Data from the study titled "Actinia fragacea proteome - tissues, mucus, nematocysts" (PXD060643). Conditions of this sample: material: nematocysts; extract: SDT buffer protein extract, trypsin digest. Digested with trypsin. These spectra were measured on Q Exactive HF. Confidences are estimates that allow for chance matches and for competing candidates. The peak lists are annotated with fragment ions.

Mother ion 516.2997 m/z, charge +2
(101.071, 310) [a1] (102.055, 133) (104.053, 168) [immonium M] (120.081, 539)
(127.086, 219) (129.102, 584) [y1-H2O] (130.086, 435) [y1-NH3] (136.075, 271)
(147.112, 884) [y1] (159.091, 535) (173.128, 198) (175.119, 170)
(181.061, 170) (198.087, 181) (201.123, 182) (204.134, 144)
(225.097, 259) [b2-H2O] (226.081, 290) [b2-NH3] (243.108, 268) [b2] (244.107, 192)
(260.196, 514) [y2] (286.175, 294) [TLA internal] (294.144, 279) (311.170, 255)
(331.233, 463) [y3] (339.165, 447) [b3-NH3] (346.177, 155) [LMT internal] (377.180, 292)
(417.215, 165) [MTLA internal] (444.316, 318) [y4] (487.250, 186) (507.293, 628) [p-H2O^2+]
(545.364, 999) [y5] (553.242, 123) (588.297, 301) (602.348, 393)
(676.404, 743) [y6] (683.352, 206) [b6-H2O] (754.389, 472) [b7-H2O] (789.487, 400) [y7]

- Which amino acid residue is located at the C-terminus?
  Lysine, i.e. K.

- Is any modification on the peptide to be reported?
  Nope.

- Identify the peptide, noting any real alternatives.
  QNLMTLALK (confidence 99%)

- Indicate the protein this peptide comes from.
  Collagen alpha-1(II) chain-like isoform X1 (LOC116293594, A0A6P8HWE3, Actinia tenebrosa), residues 172 to 180.

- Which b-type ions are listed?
  b2.